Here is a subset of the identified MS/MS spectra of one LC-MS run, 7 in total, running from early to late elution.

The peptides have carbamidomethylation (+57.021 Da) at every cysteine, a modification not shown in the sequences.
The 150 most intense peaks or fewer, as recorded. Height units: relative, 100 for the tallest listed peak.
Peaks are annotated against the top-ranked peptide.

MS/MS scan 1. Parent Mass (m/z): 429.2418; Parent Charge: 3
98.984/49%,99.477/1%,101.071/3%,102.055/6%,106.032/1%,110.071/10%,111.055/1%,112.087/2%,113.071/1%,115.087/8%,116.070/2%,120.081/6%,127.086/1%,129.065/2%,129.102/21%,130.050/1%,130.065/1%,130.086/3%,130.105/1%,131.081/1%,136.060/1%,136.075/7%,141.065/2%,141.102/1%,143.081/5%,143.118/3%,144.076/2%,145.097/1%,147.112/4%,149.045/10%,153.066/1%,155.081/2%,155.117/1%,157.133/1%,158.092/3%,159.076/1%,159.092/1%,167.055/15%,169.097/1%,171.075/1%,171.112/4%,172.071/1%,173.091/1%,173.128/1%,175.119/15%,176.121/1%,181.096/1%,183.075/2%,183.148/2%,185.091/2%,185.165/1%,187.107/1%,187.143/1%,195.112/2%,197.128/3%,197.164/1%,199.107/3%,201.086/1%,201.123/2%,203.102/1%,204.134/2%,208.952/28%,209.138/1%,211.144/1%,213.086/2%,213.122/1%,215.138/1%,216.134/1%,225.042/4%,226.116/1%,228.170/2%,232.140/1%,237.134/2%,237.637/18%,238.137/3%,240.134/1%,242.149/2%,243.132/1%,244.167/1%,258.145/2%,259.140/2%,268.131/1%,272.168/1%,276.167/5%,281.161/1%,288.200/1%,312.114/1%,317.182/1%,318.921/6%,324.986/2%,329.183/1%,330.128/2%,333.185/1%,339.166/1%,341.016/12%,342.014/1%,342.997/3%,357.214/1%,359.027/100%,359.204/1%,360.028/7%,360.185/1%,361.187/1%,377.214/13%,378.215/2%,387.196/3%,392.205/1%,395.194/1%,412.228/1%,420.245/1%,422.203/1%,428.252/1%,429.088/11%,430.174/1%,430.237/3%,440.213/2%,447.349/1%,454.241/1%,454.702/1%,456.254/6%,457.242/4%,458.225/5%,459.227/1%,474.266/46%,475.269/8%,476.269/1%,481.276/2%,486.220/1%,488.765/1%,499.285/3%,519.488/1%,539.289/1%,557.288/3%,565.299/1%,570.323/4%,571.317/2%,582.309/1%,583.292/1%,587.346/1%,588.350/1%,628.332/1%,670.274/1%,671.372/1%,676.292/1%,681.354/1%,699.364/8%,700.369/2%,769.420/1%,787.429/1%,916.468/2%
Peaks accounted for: 474.266 y4; 237.637 y4^2; 175.119 y1; 377.214 y3; 115.087 a2; 475.269 y4 isotope; 699.364 b7; 456.254 y4-H2O; 102.055 imm. E; 458.225 internal-KEAE; 143.081 b2; 276.167 y2; 457.242 y4-NH3; 570.323 b6; 238.137 y4^2 isotope; 158.092 y1-NH3; 499.285 b5; 481.276 b5-H2O; 378.215 y3 isotope; 330.128 internal-EAE; 700.369 b7 isotope; 242.149 b3; 112.087 imm. R-NH3; 916.468 y8; 259.140 y2-NH3; 587.346 y5; 459.227 internal-KEAE isotope; 359.204 y3-H2O; 681.354 b7-H2O; 671.372 a7; 588.350 y5 isotope; 329.183 internal-KEA; 476.269 y4 2nd isotope; 787.429 y7; 428.252 internal-AVKE; 357.214 internal-VKE; 176.121 y1 isotope; 360.185 y3-NH3; 769.420 y7-H2O
Peptide candidates:
- AAVKEAELPTTR - 99%
Formula: C55H96N16O19
Theoretical neutral mass: 1284.7038 Da
Cleavages seen: 10 of 11
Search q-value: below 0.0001
Taxon: Phaeodactylum tricornutum
Neutral mass: 1284.704 Da
Residues the ladder does not order: none

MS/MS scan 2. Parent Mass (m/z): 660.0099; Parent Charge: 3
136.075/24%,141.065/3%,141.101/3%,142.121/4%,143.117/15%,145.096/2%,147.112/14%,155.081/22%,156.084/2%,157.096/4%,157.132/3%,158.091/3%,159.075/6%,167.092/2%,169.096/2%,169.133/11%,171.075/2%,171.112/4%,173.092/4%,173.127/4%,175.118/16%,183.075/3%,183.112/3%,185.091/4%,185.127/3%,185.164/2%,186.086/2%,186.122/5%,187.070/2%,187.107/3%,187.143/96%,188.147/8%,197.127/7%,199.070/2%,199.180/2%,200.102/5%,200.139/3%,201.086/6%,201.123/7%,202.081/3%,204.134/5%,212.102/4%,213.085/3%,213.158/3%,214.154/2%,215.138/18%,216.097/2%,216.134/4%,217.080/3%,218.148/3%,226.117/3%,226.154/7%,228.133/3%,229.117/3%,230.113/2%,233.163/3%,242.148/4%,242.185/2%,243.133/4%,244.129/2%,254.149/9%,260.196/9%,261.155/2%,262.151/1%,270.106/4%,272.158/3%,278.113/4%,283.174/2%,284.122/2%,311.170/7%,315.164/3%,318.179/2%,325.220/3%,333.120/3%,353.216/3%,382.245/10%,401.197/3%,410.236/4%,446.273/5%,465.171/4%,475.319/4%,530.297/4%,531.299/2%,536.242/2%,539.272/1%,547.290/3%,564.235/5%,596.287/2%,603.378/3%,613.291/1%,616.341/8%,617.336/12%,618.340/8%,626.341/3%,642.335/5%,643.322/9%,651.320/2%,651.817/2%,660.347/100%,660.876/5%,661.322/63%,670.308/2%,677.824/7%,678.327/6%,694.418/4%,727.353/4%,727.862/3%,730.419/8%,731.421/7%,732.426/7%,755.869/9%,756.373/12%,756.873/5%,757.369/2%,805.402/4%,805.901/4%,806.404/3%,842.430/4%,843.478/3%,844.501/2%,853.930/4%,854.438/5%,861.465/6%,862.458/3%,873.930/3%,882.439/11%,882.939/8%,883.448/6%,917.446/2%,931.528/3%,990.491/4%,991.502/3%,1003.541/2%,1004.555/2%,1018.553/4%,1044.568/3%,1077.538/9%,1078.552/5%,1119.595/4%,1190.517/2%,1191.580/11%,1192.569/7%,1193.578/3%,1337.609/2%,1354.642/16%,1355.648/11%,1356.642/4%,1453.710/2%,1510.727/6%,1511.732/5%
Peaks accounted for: 187.143 a2; 136.075 imm. Y; 155.081 internal-GP; 215.138 b2; 1354.642 y11; 143.117 internal-LG-CO; 147.112 y1; 756.373 y13^2 isotope; 882.439 y16^2; 1355.648 y11 isotope; 1191.580 y10; 1077.538 y9; 755.869 y13^2; 254.149 b3-H2O; 260.196 y2; 188.147 a2 isotope; 882.939 y16^2 isotope; 677.824 y11^2; 311.170 internal-GPVG; 197.127 b2-H2O; 678.327 y11^2 isotope; 861.465 y7; 883.448 y16^2 2nd isotope; 1510.727 y13; 756.873 y13^2 2nd isotope; 1511.732 y13 isotope; 854.438 y15^2 isotope; 216.134 internal-SK; 278.113 internal-YN; 1356.642 y11 2nd isotope; 171.112 internal-LG; 805.402 y14^2; 853.930 y15^2; 727.353 y12^2; 157.096 internal-VG; 475.319 y4; 805.901 y14^2 isotope; 873.930 y16-NH3^2; 353.216 internal-PVGV; 202.081 internal-NS; 806.404 y14^2 2nd isotope; 217.080 internal-SE; 272.158 b3; 603.378 y5; 199.070 internal-SE-H2O; 1337.609 y11-NH3; 596.287 y10^2; 216.097 internal-QS; 757.369 y13^2 3rd isotope; 156.084 internal-GP isotope; 1453.710 y12; 242.185 y2-H2O; 539.272 y9^2
Peptide candidates:
- TLGPVGVYNSEEEQSKLK - 99%
Formula: C86H140N22O31
Theoretical neutral mass: 1977.0055 Da
Cleavages seen: 13 of 17
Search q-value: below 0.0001
Taxon: Phaeodactylum tricornutum
Neutral mass: 1977.008 Da
Residues the ladder does not order: T1-L2, S10-E11, S15-K16

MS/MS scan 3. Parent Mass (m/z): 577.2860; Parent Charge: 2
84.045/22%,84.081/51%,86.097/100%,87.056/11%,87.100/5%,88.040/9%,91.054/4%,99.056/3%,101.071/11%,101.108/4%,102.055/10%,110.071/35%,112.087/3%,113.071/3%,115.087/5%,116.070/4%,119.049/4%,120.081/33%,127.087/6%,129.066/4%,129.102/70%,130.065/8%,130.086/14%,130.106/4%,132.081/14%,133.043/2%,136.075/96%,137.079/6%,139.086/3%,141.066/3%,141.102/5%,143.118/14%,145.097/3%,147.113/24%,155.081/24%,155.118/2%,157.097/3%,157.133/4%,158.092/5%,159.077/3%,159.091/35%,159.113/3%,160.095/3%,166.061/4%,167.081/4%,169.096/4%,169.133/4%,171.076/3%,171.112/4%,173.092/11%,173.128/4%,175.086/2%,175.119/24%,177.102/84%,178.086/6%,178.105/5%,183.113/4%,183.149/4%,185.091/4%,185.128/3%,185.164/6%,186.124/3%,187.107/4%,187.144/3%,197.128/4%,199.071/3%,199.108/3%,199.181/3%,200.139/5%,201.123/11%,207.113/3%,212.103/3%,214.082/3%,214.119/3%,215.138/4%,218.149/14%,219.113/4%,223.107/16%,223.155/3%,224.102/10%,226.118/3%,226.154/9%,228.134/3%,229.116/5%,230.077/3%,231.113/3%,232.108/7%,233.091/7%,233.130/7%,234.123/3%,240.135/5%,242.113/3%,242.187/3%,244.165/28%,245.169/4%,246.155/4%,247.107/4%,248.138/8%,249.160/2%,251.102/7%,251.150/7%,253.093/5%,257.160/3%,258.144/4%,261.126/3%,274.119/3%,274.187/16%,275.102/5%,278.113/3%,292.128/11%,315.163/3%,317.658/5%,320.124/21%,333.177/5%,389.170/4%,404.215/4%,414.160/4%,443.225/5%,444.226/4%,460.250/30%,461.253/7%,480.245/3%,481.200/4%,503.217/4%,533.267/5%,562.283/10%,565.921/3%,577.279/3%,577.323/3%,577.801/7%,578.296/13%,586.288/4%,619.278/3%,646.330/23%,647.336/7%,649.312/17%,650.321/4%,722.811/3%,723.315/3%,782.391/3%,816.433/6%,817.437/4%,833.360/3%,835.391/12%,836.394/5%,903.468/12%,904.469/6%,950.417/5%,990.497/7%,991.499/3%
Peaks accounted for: 86.097 imm. L/I; 136.075 imm. Y; 159.091 imm. W; 460.250 y4; 175.119 y1; 646.330 y5; 320.124 b3-H2O; 223.107 a2; 903.468 y8; 251.102 b2; 461.253 y4 isotope; 233.091 b2-H2O; 990.497 y9; 647.336 y5 isotope; 137.079 imm. Y isotope; 904.469 y8 isotope; 816.433 y7; 87.100 imm. L/I isotope; 443.225 y4-NH3; 240.135 internal-SGL-H2O; 158.092 y1-NH3; 817.437 y7 isotope; 258.144 internal-SGL; 444.226 internal-SGLW; 991.499 y9 isotope; 112.087 imm. R-NH3; 160.095 imm. W isotope
Peptide candidates:
- YSSGLWPTSR - 99%
Formula: C52H76N14O16
Theoretical neutral mass: 1152.5564 Da
Cleavages seen: 6 of 9
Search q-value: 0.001
Taxon: Phaeodactylum tricornutum
Neutral mass: 1152.557 Da
Residues the ladder does not order: G4-L5, P7-S9

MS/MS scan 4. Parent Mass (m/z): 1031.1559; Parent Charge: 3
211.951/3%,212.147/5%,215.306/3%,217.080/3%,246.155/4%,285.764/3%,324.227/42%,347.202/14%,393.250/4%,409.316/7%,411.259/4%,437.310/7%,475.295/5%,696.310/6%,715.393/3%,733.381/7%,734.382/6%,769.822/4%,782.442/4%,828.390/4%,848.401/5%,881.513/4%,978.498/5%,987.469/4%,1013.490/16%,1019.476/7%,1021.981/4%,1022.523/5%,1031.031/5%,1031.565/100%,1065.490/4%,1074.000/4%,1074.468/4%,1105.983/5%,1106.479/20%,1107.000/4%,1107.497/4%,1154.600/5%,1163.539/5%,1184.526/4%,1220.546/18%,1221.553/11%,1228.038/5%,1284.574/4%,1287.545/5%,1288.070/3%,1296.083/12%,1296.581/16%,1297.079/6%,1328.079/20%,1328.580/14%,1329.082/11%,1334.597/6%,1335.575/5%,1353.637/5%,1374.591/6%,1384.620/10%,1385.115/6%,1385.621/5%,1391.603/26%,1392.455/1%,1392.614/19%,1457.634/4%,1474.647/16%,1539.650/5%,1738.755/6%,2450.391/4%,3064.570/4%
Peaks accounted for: 324.227 b3; 1391.603 y14; 1328.079 y27^2; 1392.614 y14 isotope; 1220.546 y12; 1296.581 y27-CH4SO^2 isotope; 1474.647 y15-CH4SO; 347.202 y3; 1328.580 y27^2 isotope; 1296.083 y27-CH4SO^2; 1221.553 y12 isotope; 1329.082 y27^2 2nd isotope; 1384.620 y28^2; 733.381 y6; 437.310 b4; 1019.476 y9; 409.316 a4; 696.310 y14^2; 1334.597 y13; 1738.755 y17; 734.382 y6 isotope; 1385.115 y28^2 isotope; 1297.079 y27-CH4SO^2 2nd isotope; 1374.591 y14-NH3; 1163.539 y11; 1105.983 y22^2; 848.401 y7; 1154.600 b12; 1385.621 y28^2 2nd isotope; 475.295 y4; 769.822 y15^2; 782.442 b8; 246.155 y2; 1284.574 y26^2; 881.513 b9; 411.259 internal-PIIS; 217.080 internal-SE
Peptide candidates:
- IPIISNSGVGSEAQSLM[Oxidation]GNGGSGNDEEKTAR - 99%
Formula: C124H207N39O51S
Theoretical neutral mass: 3090.4524 Da
Cleavages seen: 18 of 30
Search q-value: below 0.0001
Taxon: Phaeodactylum tricornutum
Neutral mass: 3090.446 Da
Residues the ladder does not order: I1-I3, N6-G8, G10-E12, A13-Q14, S15-L16, G21-S22, G23-N24, A30-R31

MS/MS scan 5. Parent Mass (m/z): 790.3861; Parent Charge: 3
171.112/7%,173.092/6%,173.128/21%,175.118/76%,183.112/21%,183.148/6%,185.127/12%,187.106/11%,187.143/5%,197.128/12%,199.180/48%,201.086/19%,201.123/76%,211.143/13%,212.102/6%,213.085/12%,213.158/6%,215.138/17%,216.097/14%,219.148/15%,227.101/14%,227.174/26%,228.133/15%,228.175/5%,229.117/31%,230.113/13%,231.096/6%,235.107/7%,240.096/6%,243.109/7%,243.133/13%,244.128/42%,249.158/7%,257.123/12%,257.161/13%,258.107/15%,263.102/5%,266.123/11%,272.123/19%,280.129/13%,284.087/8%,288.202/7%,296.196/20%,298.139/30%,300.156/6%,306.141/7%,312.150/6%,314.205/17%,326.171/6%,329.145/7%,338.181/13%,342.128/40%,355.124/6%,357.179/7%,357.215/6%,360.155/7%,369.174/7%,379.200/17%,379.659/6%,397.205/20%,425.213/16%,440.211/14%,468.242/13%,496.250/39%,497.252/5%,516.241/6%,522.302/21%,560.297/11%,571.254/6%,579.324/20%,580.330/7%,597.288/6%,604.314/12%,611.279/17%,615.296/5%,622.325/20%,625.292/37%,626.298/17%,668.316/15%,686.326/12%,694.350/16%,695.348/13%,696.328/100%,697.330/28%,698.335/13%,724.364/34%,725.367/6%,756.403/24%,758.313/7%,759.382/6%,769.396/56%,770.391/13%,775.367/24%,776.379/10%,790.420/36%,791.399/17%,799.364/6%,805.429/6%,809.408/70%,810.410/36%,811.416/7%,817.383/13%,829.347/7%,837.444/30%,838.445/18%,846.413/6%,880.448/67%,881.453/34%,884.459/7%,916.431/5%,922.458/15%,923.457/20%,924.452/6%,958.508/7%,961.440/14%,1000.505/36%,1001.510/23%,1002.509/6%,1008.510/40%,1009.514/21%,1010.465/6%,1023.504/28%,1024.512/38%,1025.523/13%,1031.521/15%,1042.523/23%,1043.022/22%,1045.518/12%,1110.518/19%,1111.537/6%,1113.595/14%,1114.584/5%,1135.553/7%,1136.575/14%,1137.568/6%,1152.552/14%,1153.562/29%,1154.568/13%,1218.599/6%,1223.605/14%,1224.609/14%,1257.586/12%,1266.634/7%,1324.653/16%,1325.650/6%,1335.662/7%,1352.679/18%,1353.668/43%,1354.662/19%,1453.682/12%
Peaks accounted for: 696.328 y6; 175.118 y1; 201.123 a2; 809.408 y7; 880.448 y8; 1008.510 y9; 496.250 y4; 625.292 y5; 810.410 y7 isotope; 881.453 y8 isotope; 229.117 b2; 298.139 b3-H2O; 697.330 y6 isotope; 1009.514 y9 isotope; 397.205 b4-H2O; 272.123 internal-AEA; 626.298 y5 isotope; 1324.653 y12; 425.213 y3; 668.316 b7-H2O; 1224.609 y11 isotope; 1136.575 y10; 1223.605 y11; 468.242 b5-H2O; 338.181 y2; 698.335 y6 2nd isotope; 817.383 b8; 1453.682 y13; 686.326 b7; 360.155 internal-MVE; 811.416 y7 2nd isotope; 799.364 b8-H2O; 1111.537 y21-H2O^2; 300.156 internal-VAE; 597.288 b6-H2O; 1325.650 y12 isotope; 916.431 b9; 615.296 b6; 497.252 y4 isotope
Peptide candidates:
- EVSVAEAMVETSQQAIAEASYR - 90%
Formula: C99H161N27O38S
Theoretical neutral mass: 2368.1217 Da
Cleavages seen: 17 of 21
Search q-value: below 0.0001
Taxon: Phaeodactylum tricornutum
Neutral mass: 2368.136 Da
Residues the ladder does not order: E1-V2, S3-E6

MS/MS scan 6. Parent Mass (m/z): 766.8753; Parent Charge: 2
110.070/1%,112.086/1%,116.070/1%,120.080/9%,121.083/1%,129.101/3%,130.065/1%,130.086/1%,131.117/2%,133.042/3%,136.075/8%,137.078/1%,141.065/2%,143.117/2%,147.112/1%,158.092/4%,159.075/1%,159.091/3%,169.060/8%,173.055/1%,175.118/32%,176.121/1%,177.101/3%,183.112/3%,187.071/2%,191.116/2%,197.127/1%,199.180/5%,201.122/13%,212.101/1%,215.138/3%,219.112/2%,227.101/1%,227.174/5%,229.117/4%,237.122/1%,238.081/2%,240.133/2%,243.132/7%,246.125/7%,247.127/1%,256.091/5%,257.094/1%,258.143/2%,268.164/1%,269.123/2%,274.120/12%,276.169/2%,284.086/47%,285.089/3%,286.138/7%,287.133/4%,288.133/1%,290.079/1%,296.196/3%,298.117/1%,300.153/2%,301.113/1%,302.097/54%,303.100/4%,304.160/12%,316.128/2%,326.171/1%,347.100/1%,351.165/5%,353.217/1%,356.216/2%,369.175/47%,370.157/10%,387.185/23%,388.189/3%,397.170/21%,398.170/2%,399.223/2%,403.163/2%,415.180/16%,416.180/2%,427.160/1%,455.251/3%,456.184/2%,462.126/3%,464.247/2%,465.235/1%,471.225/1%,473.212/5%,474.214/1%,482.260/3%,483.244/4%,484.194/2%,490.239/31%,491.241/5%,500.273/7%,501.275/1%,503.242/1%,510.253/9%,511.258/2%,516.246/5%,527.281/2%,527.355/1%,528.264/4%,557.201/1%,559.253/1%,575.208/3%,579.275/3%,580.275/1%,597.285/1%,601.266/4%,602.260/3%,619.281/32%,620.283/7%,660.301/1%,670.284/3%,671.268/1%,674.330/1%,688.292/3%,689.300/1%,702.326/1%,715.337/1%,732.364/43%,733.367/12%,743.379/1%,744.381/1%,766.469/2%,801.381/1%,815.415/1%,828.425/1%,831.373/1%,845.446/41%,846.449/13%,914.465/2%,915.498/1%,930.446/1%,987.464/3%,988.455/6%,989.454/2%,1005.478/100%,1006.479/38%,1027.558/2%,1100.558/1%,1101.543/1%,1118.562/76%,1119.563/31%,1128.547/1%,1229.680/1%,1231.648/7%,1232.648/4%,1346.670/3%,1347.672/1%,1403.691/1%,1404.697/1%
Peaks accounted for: 1005.478 y7; 1118.562 y8; 302.097 b3; 284.086 b3-H2O; 732.364 y5; 845.446 y6; 1006.479 y7 isotope; 619.281 y4; 175.118 y1; 1119.563 y8 isotope; 490.239 y3; 387.185 a4; 397.170 b4-H2O; 415.180 b4; 201.122 internal-DI-CO; 846.449 y6 isotope; 274.120 internal-LC; 733.367 y5 isotope; 304.160 y2; 510.253 b5-H2O; 169.060 b2-H2O; 286.138 internal-GDI; 1231.648 y9; 243.132 internal-LE; 246.125 internal-LC-CO; 620.283 y4 isotope; 500.273 a5; 988.455 y7-NH3; 473.212 y3-NH3; 199.180 internal-IL-CO; 491.241 y3 isotope; 516.246 internal-CLLE; 227.174 internal-IL; 528.264 b5; 287.133 y2-NH3; 229.117 internal-DI; 303.100 b3 isotope; 601.266 y4-H2O; 1232.648 y9 isotope; 158.092 y1-NH3; 133.042 imm. C(cam); 987.464 y7-H2O; 159.091 imm. W; 285.089 b3-H2O isotope; 215.138 internal-LE-CO; 688.292 b6; 388.189 a4 isotope; 1346.670 y10; 602.260 y4-NH3; 670.284 b6-H2O; 316.128 internal-EW; 989.454 y7-NH3 isotope; 356.216 internal-LLE; 914.465 b8; 398.170 b4-H2O isotope; 187.071 b2; 399.223 internal-GDIL; 511.258 b5-H2O isotope; 416.180 b4 isotope; 159.075 a2; 176.121 y1 isotope; 660.301 a6; 801.381 b7; 1403.691 y11; 715.337 y5-NH3; 288.133 internal-EW-CO; 112.086 imm. R-NH3; 501.275 a5 isotope; 1100.558 y8-H2O; 1347.672 y10 isotope; 1101.543 y8-NH3; 173.055 internal-GD; 828.425 y6-NH3; 298.117 internal-EW-H2O; 247.127 internal-LC-CO isotope; 503.242 y7^2; 474.214 y3-NH3 isotope; 1404.697 y11 isotope; 689.300 b6 isotope
Peptide candidates:
- EGDILCLLEWER - 99%
Formula: C67H105N17O22S
Theoretical neutral mass: 1531.7341 Da
Cleavages seen: 11 of 11
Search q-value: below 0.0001
Taxon: Phaeodactylum tricornutum
Neutral mass: 1531.736 Da
Residues the ladder does not order: none

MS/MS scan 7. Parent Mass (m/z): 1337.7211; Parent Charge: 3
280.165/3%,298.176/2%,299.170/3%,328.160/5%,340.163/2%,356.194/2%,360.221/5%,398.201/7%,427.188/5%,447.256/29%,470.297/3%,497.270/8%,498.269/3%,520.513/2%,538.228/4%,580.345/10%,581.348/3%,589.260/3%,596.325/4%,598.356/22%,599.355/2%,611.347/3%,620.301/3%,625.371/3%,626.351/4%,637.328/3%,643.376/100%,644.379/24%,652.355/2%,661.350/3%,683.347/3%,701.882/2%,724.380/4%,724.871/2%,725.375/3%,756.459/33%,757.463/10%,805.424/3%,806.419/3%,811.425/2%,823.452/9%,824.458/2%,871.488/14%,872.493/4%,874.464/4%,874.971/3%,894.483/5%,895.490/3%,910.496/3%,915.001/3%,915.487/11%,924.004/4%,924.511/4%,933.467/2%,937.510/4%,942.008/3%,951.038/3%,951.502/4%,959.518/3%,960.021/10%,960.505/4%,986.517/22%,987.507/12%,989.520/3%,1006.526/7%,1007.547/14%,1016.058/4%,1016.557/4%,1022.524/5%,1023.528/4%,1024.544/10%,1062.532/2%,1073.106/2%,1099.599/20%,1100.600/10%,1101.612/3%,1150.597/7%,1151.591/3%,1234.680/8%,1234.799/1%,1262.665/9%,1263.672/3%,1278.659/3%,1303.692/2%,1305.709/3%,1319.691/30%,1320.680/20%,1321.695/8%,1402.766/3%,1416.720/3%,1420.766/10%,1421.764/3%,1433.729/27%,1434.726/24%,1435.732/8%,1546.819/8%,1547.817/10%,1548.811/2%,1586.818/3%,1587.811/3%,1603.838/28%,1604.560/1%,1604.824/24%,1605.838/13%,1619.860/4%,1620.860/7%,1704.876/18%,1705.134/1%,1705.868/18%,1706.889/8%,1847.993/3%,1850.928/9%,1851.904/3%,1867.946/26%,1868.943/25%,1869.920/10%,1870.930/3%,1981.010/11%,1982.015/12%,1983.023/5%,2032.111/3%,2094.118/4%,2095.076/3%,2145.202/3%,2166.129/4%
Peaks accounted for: 643.376 y6; 756.459 y7; 1319.691 y12; 447.256 y4; 1603.838 y15; 1433.729 y13; 1867.946 y17; 1868.943 y17 isotope; 644.379 y6 isotope; 1434.726 y13 isotope; 598.356 b5; 986.517 y9; 1099.599 y10; 1704.876 y16; 1705.868 y16 isotope; 1007.547 b19-NH3^2; 871.488 y8; 1982.015 y18 isotope; 1981.010 y18; 915.487 b17-NH3^2; 1420.766 b13; 1547.817 y14 isotope; 580.345 b5-H2O; 757.463 y7 isotope; 1100.600 y10 isotope; 1024.544 b9; 1262.665 y11; 1850.928 y17-NH3; 1546.819 y14; 497.270 internal-PVSNV; 1234.680 b11; 1435.732 y13 2nd isotope; 1006.526 b9-H2O; 398.201 internal-PVSN; 1620.860 b15 isotope; 360.221 y3; 328.160 internal-AQQ; 1983.023 y18 2nd isotope; 872.493 y8 isotope; 1016.557 b19^2 isotope; 924.004 b17^2; 626.351 y6-NH3; 874.464 b16^2; 1619.860 b15; 924.511 b17^2 isotope; 2094.118 y19; 937.510 b8; 1016.058 b19^2; 1421.764 b13 isotope; 280.165 internal-SPL-H2O; 1587.811 y15-NH3 isotope; 498.269 internal-PVSNV isotope; 959.518 b18^2; 874.971 b16^2 isotope; 1263.672 y11 isotope; 661.350 b12^2; 1402.766 b13-H2O; 1586.818 y15-NH3; 581.348 b5-H2O isotope; 637.328 internal-PQNSPL; 915.001 b17-H2O^2; 1101.612 y10 2nd isotope; 625.371 y6-H2O; 470.297 b4; 299.170 internal-VAQ; 1416.720 y13-NH3; 1548.811 y14 2nd isotope; 652.355 b12-H2O^2; 356.194 internal-QQV; 1303.692 b12-H2O; 340.163 internal-PQN; 298.176 internal-SPL; 599.355 b5 isotope; 701.882 b13-H2O^2
Peptide candidates:
- EVLKQPQNSPLSVAQQVALIYTGINGYLDDLPVSNVK - 99%
Formula: C180H292N46O57
Theoretical neutral mass: 4010.1364 Da
Cleavages seen: 26 of 36
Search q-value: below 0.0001
Taxon: Phaeodactylum tricornutum
Neutral mass: 4010.141 Da
Residues the ladder does not order: E1-K4, P6-N8, P10-L11, A14-Q15, P32-V33, N35-K37

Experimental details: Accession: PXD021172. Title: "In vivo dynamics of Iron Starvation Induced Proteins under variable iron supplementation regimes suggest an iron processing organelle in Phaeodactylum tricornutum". The sample under study is from Phaeodactylum tricornutum. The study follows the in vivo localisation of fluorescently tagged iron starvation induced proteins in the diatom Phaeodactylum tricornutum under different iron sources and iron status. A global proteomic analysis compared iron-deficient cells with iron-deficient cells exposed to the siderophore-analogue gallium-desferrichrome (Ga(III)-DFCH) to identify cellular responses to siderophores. The protease used was trypsin. The peptides were measured on Q Exactive Plus.